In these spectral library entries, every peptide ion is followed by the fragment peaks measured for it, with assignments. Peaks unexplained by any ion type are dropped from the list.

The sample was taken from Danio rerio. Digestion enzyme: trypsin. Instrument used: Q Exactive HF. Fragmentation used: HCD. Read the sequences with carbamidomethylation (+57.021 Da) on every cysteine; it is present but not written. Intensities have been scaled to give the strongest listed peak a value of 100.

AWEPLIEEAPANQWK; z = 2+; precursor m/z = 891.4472
(183.149 27) int(PL-CO)
(211.145 37) int(PL)
(230.130 22) a2
(258.124 73) b2
(453.270 20) int(EPLI)
(698.364 79) y12^2+
(726.360 14) y6-NH3
(743.385 100) y6
(814.422 43) y7
(943.461 41) y8
(1072.511 96) y9
(1185.587 50) y10
(1395.723 82) y12
How sure: 0.99

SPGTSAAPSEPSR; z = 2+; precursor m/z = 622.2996
(157.096 25) a2
(185.091 16) b2
(242.112 18) b3
(256.130 8) int(PGT)
(325.150 10) b4-H2O
(343.159 14) b4
(359.201 15) y3
(483.222 10) b6-H2O
(554.251 14) b7-H2O
(578.782 14) y12^2+
(672.330 100) y6
(743.364 37) y7
(814.401 29) y8
(901.437 49) y9
(1002.484 14) y10
(1059.501 24) y11
How sure: 0.99

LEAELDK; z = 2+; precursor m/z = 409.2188
(147.113 61) y1
(201.087 17) int(EA)
(215.139 72) a2
(243.133 30) b2
(244.131 10) y2-H2O
(262.139 51) y2
(375.224 30) y3
(504.265 13) y4
(575.303 100) y5
(686.337 16) y6-H2O
(704.348 47) y6
How sure: 0.99